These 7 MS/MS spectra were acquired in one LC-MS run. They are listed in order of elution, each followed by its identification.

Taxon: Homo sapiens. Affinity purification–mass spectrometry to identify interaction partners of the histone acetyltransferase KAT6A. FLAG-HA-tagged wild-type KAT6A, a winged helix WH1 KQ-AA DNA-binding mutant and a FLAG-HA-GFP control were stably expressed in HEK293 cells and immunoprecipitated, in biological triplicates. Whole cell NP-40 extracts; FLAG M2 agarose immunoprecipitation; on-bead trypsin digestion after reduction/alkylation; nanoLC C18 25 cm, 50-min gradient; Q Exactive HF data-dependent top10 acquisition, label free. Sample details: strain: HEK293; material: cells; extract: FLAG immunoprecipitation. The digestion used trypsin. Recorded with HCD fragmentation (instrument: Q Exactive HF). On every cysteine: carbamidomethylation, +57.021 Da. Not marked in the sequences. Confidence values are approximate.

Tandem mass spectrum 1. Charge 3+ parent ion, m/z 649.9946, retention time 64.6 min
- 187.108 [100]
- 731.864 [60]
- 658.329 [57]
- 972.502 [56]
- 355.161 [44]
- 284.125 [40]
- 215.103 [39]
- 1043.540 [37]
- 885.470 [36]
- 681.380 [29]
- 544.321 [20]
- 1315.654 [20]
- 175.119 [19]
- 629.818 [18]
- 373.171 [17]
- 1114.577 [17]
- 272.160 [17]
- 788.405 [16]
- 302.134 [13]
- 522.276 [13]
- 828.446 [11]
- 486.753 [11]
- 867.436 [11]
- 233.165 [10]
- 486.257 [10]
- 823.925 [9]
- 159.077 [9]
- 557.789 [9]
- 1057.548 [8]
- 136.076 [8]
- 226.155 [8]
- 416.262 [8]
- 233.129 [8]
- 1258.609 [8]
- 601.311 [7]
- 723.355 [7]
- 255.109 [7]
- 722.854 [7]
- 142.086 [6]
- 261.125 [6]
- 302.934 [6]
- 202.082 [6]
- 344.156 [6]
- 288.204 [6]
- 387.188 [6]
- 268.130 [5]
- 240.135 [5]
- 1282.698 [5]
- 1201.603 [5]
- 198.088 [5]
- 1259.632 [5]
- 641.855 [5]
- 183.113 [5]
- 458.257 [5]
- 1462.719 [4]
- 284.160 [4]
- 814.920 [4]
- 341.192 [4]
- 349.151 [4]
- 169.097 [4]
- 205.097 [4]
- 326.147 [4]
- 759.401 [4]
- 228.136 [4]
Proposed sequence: DVSALFGGSAASGFHQQLR
Reliability: 99%
From protein: Histone acetyltransferase KAT6A (KAT6A, Q92794)
Organism: Homo sapiens
Peak assignments:
- 187.108 [100] [a2]
- 731.864 [60] [y14 2+]
- 658.329 [57] [y13 2+]
- 972.502 [56] [y8]
- 355.161 [44] [b4-H2O]
- 284.125 [40] [b3-H2O]
- 215.103 [39] [b2]
- 1043.540 [37] [y9]
- 885.470 [36] [y7]
- 681.380 [29] [y5]
- 544.321 [20] [y4]
- 1315.654 [20] [y13]
- 175.119 [19] [y1]
- 629.818 [18] [y12 2+]
- 373.171 [17] [b4]
- 1114.577 [17] [y10]
- 272.160 [17] [SAL internal]
- 788.405 [16] [y15 2+]
- 302.134 [13] [b3]
- 522.276 [13] [y9 2+]
- 828.446 [11] [y6]
- 486.753 [11] [y8 2+]
- 867.436 [11] [y17 2+]
- 233.165 [10] [?]
- 486.257 [10] [b5]
- 823.925 [9] [y16 2+]
- 159.077 [9] [SA internal]
- 557.789 [9] [y10 2+]
- 1057.548 [8] [?]
- 136.076 [8] [?]
- 226.155 [8] [?]
- 416.262 [8] [y3]
- 233.129 [8] [?]
- 1258.609 [8] [?]
- 601.311 [7] [y11 2+]
- 723.355 [7] [y14-NH3 2+]
- 255.109 [7] [?]
- 722.854 [7] [y14-H2O 2+]
- 142.086 [6] [?]
- 261.125 [6] [?]
- 302.934 [6] [?]
- 202.082 [6] [GGS internal]
- 344.156 [6] [?]
- 288.204 [6] [y2]
- 387.188 [6] [?]
- 268.130 [5] [?]
- 240.135 [5] [?]
- 1282.698 [5] [?]
- 1201.603 [5] [y11]
- 198.088 [5] [?]
- 1259.632 [5] [?]
- 641.855 [5] [?]
- 183.113 [5] [?]
- 458.257 [5] [?]
- 1462.719 [4] [y14]
- 284.160 [4] [?]
- 814.920 [4] [y16-H2O 2+]
- 341.192 [4] [y5 2+]
- 349.151 [4] [FGGS internal]
- 169.097 [4] [?]
- 205.097 [4] [FG internal]
- 326.147 [4] [?]
- 759.401 [4] [?]
- 228.136 [4] [?]

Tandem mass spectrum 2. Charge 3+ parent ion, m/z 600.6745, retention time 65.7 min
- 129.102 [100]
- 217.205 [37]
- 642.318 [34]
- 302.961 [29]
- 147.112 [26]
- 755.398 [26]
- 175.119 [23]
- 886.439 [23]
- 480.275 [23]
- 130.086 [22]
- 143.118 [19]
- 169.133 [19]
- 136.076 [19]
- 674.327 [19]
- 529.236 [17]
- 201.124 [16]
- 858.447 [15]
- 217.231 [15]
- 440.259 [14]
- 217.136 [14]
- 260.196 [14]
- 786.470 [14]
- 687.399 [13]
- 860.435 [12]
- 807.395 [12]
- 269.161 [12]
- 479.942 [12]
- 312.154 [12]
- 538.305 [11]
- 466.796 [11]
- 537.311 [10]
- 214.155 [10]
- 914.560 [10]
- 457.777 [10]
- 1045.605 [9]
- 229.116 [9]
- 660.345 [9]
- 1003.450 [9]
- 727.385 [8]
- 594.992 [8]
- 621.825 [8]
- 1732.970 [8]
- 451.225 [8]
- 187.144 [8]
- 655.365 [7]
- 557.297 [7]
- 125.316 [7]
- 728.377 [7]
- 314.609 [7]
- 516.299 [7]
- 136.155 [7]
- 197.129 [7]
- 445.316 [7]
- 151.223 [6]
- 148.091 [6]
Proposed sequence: RQEDLIMKVENLALK
Reliability: 99%
From protein: Transcription initiation factor TFIID subunit 7 (TAF7, Q15545)
Organism: Homo sapiens
Peak assignments:
- 129.102 [100] [y1-H2O]
- 217.205 [37] [?]
- 642.318 [34] [b5]
- 302.961 [29] [?]
- 147.112 [26] [y1]
- 755.398 [26] [b6]
- 175.119 [23] [?]
- 886.439 [23] [b7]
- 480.275 [23] [?]
- 130.086 [22] [y1-NH3]
- 143.118 [19] [?]
- 169.133 [19] [?]
- 136.076 [19] [?]
- 674.327 [19] [?]
- 529.236 [17] [b4]
- 201.124 [16] [?]
- 858.447 [15] [a7]
- 217.231 [15] [?]
- 440.259 [14] [?]
- 217.136 [14] [?]
- 260.196 [14] [y2]
- 786.470 [14] [y7]
- 687.399 [13] [y6]
- 860.435 [12] [?]
- 807.395 [12] [?]
- 269.161 [12] [?]
- 479.942 [12] [?]
- 312.154 [12] [?]
- 538.305 [11] [?]
- 466.796 [11] [?]
- 537.311 [10] [?]
- 214.155 [10] [?]
- 914.560 [10] [y8]
- 457.777 [10] [y8 2+]
- 1045.605 [9] [y9]
- 229.116 [9] [?]
- 660.345 [9] [?]
- 1003.450 [9] [?]
- 727.385 [8] [?]
- 594.992 [8] [prec-NH3 3+]
- 621.825 [8] [b10 2+]
- 1732.970 [8] [?]
- 451.225 [8] [?]
- 187.144 [8] [?]
- 655.365 [7] [?]
- 557.297 [7] [b9 2+]
- 125.316 [7] [?]
- 728.377 [7] [?]
- 314.609 [7] [?]
- 516.299 [7] [?]
- 136.155 [7] [?]
- 197.129 [7] [?]
- 445.316 [7] [?]
- 151.223 [6] [?]
- 148.091 [6] [?]

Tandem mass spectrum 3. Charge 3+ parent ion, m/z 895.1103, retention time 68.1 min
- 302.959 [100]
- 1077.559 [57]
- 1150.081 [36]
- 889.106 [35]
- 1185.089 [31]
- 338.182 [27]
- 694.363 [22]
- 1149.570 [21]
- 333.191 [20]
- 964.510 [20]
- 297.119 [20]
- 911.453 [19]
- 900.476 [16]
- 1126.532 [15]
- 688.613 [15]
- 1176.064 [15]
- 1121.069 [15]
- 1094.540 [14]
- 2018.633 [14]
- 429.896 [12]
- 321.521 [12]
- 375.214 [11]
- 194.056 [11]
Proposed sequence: EGQAGSPEKPLSDLGRLSYMAYWK
Reliability: 90%
From protein: Histone acetyltransferase KAT6A (KAT6A, Q92794)
Organism: Homo sapiens
Peak assignments:
- 302.959 [100] [?]
- 1077.559 [57] [y18 2+]
- 1150.081 [36] [y20 2+ 13C]
- 889.106 [35] [prec-H2O 3+]
- 1185.089 [31] [y21 2+]
- 338.182 [27] [?]
- 694.363 [22] [y11 2+]
- 1149.570 [21] [y20 2+]
- 333.191 [20] [y2]
- 964.510 [20] [y16 2+]
- 297.119 [20] [b3-H2O]
- 911.453 [19] [?]
- 900.476 [16] [y15 2+]
- 1126.532 [15] [?]
- 688.613 [15] [?]
- 1176.064 [15] [b22 2+]
- 1121.069 [15] [y19 2+]
- 1094.540 [14] [b11]
- 2018.633 [14] [?]
- 429.896 [12] [?]
- 321.521 [12] [?]
- 375.214 [11] [?]
- 194.056 [11] [?]

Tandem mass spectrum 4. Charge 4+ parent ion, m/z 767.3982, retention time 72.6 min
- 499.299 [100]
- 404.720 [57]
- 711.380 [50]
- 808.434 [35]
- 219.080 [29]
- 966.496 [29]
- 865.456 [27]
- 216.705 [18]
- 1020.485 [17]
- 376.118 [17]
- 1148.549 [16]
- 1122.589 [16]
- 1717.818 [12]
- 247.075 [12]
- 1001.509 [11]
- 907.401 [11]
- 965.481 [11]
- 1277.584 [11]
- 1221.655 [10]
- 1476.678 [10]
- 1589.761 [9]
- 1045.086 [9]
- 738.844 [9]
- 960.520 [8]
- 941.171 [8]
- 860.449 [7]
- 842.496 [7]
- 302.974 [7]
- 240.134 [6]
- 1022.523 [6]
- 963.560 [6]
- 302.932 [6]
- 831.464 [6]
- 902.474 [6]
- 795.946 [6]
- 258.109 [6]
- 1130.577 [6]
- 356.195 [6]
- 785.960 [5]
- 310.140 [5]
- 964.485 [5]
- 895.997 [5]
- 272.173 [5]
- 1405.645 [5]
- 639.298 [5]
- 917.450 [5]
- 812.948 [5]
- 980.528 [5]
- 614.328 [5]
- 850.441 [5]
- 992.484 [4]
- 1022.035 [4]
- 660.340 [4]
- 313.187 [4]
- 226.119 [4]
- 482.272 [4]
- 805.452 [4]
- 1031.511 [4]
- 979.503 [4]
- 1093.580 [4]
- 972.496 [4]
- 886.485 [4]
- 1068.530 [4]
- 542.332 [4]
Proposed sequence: DMELFRDIQEQALQKVGVTGPPDPQVR
Reliability: 99%
From protein: Histone acetyltransferase KAT6A (KAT6A, Q92794)
Organism: Homo sapiens
Peak assignments:
- 499.299 [100] [y4]
- 404.720 [57] [y7 2+]
- 711.380 [50] [y6]
- 808.434 [35] [y7]
- 219.080 [29] [a2]
- 966.496 [29] [y9]
- 865.456 [27] [y8]
- 216.705 [18] [?]
- 1020.485 [17] [b8]
- 376.118 [17] [b3]
- 1148.549 [16] [b9]
- 1122.589 [16] [y11]
- 1717.818 [12] [b14]
- 247.075 [12] [b2]
- 1001.509 [11] [b17 2+]
- 907.401 [11] [b7]
- 965.481 [11] [?]
- 1277.584 [11] [b10]
- 1221.655 [10] [y12]
- 1476.678 [10] [b12]
- 1589.761 [9] [b13]
- 1045.086 [9] [?]
- 738.844 [9] [b12 2+]
- 960.520 [8] [?]
- 941.171 [8] [?]
- 860.449 [7] [?]
- 842.496 [7] [?]
- 302.974 [7] [?]
- 240.134 [6] [?]
- 1022.523 [6] [?]
- 963.560 [6] [?]
- 302.932 [6] [?]
- 831.464 [6] [y16 2+]
- 902.474 [6] [?]
- 795.946 [6] [y15 2+]
- 258.109 [6] [QE internal]
- 1130.577 [6] [?]
- 356.195 [6] [y6 2+]
- 785.960 [5] [?]
- 310.140 [5] [PPD internal]
- 964.485 [5] [b16-NH3 2+]
- 895.997 [5] [?]
- 272.173 [5] [?]
- 1405.645 [5] [b11]
- 639.298 [5] [b10 2+]
- 917.450 [5] [?]
- 812.948 [5] [?]
- 980.528 [5] [?]
- 614.328 [5] [y5]
- 850.441 [5] [?]
- 992.484 [4] [a8]
- 1022.035 [4] [?]
- 660.340 [4] [?]
- 313.187 [4] [QAL internal]
- 226.119 [4] [PQ internal]
- 482.272 [4] [y4-NH3]
- 805.452 [4] [?]
- 1031.511 [4] [?]
- 979.503 [4] [?]
- 1093.580 [4] [?]
- 972.496 [4] [?]
- 886.485 [4] [y17-H2O 2+]
- 1068.530 [4] [?]
- 542.332 [4] [?]

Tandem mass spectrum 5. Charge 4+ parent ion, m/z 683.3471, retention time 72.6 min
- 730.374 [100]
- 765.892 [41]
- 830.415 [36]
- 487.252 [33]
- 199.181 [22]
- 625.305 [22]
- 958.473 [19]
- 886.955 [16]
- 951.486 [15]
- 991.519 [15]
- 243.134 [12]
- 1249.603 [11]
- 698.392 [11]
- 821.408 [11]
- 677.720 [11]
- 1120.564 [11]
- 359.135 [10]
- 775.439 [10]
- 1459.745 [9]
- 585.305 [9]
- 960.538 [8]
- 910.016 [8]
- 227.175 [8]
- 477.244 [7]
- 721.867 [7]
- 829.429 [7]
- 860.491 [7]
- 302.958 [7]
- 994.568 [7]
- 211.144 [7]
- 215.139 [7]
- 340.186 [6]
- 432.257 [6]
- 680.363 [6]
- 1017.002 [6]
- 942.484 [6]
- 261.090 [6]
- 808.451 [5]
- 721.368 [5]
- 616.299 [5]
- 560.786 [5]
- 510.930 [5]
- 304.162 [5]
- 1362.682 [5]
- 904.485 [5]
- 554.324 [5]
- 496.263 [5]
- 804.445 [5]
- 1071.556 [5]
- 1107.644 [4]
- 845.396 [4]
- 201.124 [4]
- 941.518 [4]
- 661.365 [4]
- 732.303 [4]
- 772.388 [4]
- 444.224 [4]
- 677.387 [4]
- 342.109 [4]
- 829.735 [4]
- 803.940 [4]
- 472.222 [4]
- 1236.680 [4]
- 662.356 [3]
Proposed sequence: LLWGDIMELEAPLEESESQKKER
Reliability: 99%
From protein: ATP-dependent RNA helicase DDX50 (DDX50, Q9BQ39)
Organism: Homo sapiens
Peak assignments:
- 730.374 [100] [y12 2+]
- 765.892 [41] [y13 2+]
- 830.415 [36] [y14 2+]
- 487.252 [33] [y12 3+]
- 199.181 [22] [a2]
- 625.305 [22] [y10 2+]
- 958.473 [19] [b8]
- 886.955 [16] [y15 2+]
- 951.486 [15] [y16 2+]
- 991.519 [15] [y8]
- 243.134 [12] [EL internal]
- 1249.603 [11] [y10]
- 698.392 [11] [b6]
- 821.408 [11] [y14-H2O 2+]
- 677.720 [11] [?]
- 1120.564 [11] [y9]
- 359.135 [10] [WGD internal]
- 775.439 [10] [y6]
- 1459.745 [9] [y12]
- 585.305 [9] [b5]
- 960.538 [8] [?]
- 910.016 [8] [?]
- 227.175 [8] [b2]
- 477.244 [7] [?]
- 721.867 [7] [y12-NH3 2+]
- 829.429 [7] [b7]
- 860.491 [7] [?]
- 302.958 [7] [?]
- 994.568 [7] [?]
- 211.144 [7] [PL internal]
- 215.139 [7] [EL-CO internal]
- 340.186 [6] [PLE internal]
- 432.257 [6] [y3]
- 680.363 [6] [?]
- 1017.002 [6] [y17 2+]
- 942.484 [6] [?]
- 261.090 [6] [ME internal]
- 808.451 [5] [?]
- 721.368 [5] [y12-H2O 2+]
- 616.299 [5] [y10-H2O 2+]
- 560.786 [5] [y9 2+]
- 510.930 [5] [y13 3+]
- 304.162 [5] [y2]
- 1362.682 [5] [y11]
- 904.485 [5] [y7]
- 554.324 [5] [?]
- 496.263 [5] [y8 2+]
- 804.445 [5] [?]
- 1071.556 [5] [b9]
- 1107.644 [4] [?]
- 845.396 [4] [?]
- 201.124 [4] [?]
- 941.518 [4] [?]
- 661.365 [4] [?]
- 732.303 [4] [?]
- 772.388 [4] [?]
- 444.224 [4] [?]
- 677.387 [4] [?]
- 342.109 [4] [?]
- 829.735 [4] [?]
- 803.940 [4] [?]
- 472.222 [4] [LWGD internal]
- 1236.680 [4] [?]
- 662.356 [3] [?]

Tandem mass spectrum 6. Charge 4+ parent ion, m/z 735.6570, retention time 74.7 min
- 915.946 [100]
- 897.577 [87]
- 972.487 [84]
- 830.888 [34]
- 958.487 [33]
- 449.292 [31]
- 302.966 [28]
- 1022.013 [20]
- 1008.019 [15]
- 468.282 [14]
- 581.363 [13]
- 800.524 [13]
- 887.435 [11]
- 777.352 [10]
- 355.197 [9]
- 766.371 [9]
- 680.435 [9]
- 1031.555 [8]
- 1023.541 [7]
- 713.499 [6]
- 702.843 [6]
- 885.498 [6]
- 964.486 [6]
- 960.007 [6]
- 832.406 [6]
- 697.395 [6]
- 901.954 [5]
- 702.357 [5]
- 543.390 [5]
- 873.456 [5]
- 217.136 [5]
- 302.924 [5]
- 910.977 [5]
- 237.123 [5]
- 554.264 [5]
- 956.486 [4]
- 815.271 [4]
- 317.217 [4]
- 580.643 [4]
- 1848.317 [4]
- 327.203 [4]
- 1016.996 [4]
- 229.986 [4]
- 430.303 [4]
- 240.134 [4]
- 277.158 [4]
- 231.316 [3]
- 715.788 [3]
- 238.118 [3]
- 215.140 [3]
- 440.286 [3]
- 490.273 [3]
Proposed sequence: RAFSEADMERPLQELGLVPSAVLIVAK
Reliability: 90%
From protein: UBX domain-containing protein 1 (UBXN1, Q04323)
Organism: Homo sapiens
Peak assignments:
- 915.946 [100] [b16 2+]
- 897.577 [87] [y9]
- 972.487 [84] [b17 2+]
- 830.888 [34] [b14 2+]
- 958.487 [33] [?]
- 449.292 [31] [y9 2+]
- 302.966 [28] [?]
- 1022.013 [20] [b18 2+]
- 1008.019 [15] [?]
- 468.282 [14] [PSAVL internal]
- 581.363 [13] [PSAVLI internal]
- 800.524 [13] [y8]
- 887.435 [11] [b15 2+]
- 777.352 [10] [b7]
- 355.197 [9] [VPSA internal]
- 766.371 [9] [b13 2+]
- 680.435 [9] [?]
- 1031.555 [8] [?]
- 1023.541 [7] [?]
- 713.499 [6] [y7]
- 702.843 [6] [?]
- 885.498 [6] [?]
- 964.486 [6] [?]
- 960.007 [6] [?]
- 832.406 [6] [?]
- 697.395 [6] [?]
- 901.954 [5] [?]
- 702.357 [5] [?]
- 543.390 [5] [y5]
- 873.456 [5] [?]
- 217.136 [5] [?]
- 302.924 [5] [?]
- 910.977 [5] [?]
- 237.123 [5] [?]
- 554.264 [5] [b14 3+]
- 956.486 [4] [?]
- 815.271 [4] [?]
- 317.217 [4] [y3]
- 580.643 [4] [?]
- 1848.317 [4] [?]
- 327.203 [4] [?]
- 1016.996 [4] [?]
- 229.986 [4] [?]
- 430.303 [4] [y4]
- 240.134 [4] [?]
- 277.158 [4] [?]
- 231.316 [3] [?]
- 715.788 [3] [?]
- 238.118 [3] [?]
- 215.140 [3] [?]
- 440.286 [3] [y9-H2O 2+]
- 490.273 [3] [?]

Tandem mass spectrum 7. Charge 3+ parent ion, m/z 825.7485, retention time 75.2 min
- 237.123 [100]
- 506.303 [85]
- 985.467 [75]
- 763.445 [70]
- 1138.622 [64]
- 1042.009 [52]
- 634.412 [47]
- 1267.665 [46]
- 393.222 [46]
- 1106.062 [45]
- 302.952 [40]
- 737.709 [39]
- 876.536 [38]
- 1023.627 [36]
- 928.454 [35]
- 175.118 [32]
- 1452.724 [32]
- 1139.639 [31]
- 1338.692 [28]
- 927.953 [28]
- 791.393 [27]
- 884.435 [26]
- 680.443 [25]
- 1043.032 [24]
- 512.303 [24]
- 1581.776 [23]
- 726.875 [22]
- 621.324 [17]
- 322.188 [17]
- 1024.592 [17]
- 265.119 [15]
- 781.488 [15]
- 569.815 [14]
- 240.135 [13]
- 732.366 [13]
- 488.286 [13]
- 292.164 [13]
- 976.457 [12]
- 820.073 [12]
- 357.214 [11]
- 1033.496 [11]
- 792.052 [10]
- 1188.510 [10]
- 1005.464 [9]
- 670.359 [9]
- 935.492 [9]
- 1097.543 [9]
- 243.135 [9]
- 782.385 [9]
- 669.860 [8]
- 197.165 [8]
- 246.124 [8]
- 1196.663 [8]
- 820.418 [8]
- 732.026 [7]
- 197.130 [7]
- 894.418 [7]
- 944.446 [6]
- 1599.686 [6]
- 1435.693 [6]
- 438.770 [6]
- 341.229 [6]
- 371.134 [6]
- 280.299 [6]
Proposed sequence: TYKIDSWENAEDFLEKLAFR
Reliability: 99%
From protein: Nucleolar GTP-binding protein 2 (GNL2, Q13823)
Organism: Homo sapiens
Peak assignments:
- 237.123 [100] [a2]
- 506.303 [85] [b4]
- 985.467 [75] [b16 2+]
- 763.445 [70] [y6]
- 1138.622 [64] [y9]
- 1042.009 [52] [b17 2+]
- 634.412 [47] [y5]
- 1267.665 [46] [y10]
- 393.222 [46] [y3]
- 1106.062 [45] [y18 2+]
- 302.952 [40] [?]
- 737.709 [39] [y18 3+]
- 876.536 [38] [y7]
- 1023.627 [36] [?]
- 928.454 [35] [y15 2+ 13C]
- 175.118 [32] [y1]
- 1452.724 [32] [y12]
- 1139.639 [31] [?]
- 1338.692 [28] [y11]
- 927.953 [28] [y15 2+]
- 791.393 [27] [y13 2+]
- 884.435 [26] [y14 2+]
- 680.443 [25] [?]
- 1043.032 [24] [?]
- 512.303 [24] [y8 2+]
- 1581.776 [23] [y13]
- 726.875 [22] [y12 2+]
- 621.324 [17] [b5]
- 322.188 [17] [y2]
- 1024.592 [17] [?]
- 265.119 [15] [b2]
- 781.488 [15] [?]
- 569.815 [14] [y9 2+]
- 240.135 [13] [?]
- 732.366 [13] [?]
- 488.286 [13] [b4-H2O]
- 292.164 [13] [YK internal]
- 976.457 [12] [b16-H2O 2+]
- 820.073 [12] [prec-NH3 3+]
- 357.214 [11] [KID internal]
- 1033.496 [11] [b17-NH3 2+]
- 792.052 [10] [?]
- 1188.510 [10] [?]
- 1005.464 [9] [b8-H2O]
- 670.359 [9] [y11 2+ 13C]
- 935.492 [9] [?]
- 1097.543 [9] [y18-NH3 2+]
- 243.135 [9] [LE internal]
- 782.385 [9] [y13-H2O 2+]
- 669.860 [8] [y11 2+]
- 197.165 [8] [?]
- 246.124 [8] [?]
- 1196.663 [8] [?]
- 820.418 [8] [?]
- 732.026 [7] [?]
- 197.130 [7] [?]
- 894.418 [7] [b7]
- 944.446 [6] [?]
- 1599.686 [6] [b13]
- 1435.693 [6] [y12-NH3]
- 438.770 [6] [y7 2+]
- 341.229 [6] [?]
- 371.134 [6] [?]
- 280.299 [6] [?]